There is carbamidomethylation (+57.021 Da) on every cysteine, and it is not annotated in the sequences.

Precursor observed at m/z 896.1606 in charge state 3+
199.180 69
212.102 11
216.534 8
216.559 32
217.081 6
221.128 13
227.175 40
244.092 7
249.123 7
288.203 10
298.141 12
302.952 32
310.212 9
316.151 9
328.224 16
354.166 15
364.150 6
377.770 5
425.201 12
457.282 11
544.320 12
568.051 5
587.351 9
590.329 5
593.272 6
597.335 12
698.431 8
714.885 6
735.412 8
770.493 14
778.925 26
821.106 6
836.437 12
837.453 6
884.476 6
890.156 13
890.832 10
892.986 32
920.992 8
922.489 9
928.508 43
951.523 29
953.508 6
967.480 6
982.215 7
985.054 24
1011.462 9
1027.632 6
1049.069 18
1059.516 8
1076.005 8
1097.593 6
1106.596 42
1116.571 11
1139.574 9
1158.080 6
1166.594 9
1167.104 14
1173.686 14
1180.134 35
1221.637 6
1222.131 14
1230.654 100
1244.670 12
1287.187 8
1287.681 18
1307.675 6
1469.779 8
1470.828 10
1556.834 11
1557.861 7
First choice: ILTFDQLALDSPKGCGTVLLSGPRK [0.99]
Modifications: only the fixed ones
Molecular formula: C119H200N32O36S
Monoisotopic mass: 2685.4524 Da
Mass error: +2.8 ppm
Cleavages seen: 16 of 24
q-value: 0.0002
Protein match: Large ribosomal subunit protein eL18 (RPL18, Q07020)
Identified fragments: 1230.654: y23++, 199.180: a2, 928.508: y18++, 1106.596: y21++, 227.175: b2, 1180.134: y22++, 892.986: y17++, 778.925: y15++, 985.054: y19++, 1049.069: y20++, 1287.681: y24++ isotope, 328.224: b3, 770.493: y7, 1222.131: y23-NH3++, 890.156: prec-H2O+++, 221.128: internal TF-CO, 836.437: y16++, 298.141: internal LDS-H2O, 1244.670: y12, 544.320: y5, 457.282: y4, 1556.834: y15, 316.151: internal LDS, 310.212: b3-H2O, 1287.187: y24++, 735.412: y14++, 244.092: internal DQ, 249.123: internal TF, 364.150: internal TFD, 1221.637: y23-H2O++, 1027.632: y10, 1097.593: y21-H2O++, 884.476: b8-H2O, 590.329: b5

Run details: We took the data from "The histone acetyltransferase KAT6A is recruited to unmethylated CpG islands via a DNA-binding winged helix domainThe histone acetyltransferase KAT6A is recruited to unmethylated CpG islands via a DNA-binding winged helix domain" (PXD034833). Organism(s): Homo sapiens. Sample conditions: strain: HEK293; material: cells; extract: FLAG immunoprecipitation. Enzymatic digestion was performed using trypsin. Tandem mass spectra were obtained on Q Exactive HF by means of HCD fragmentation.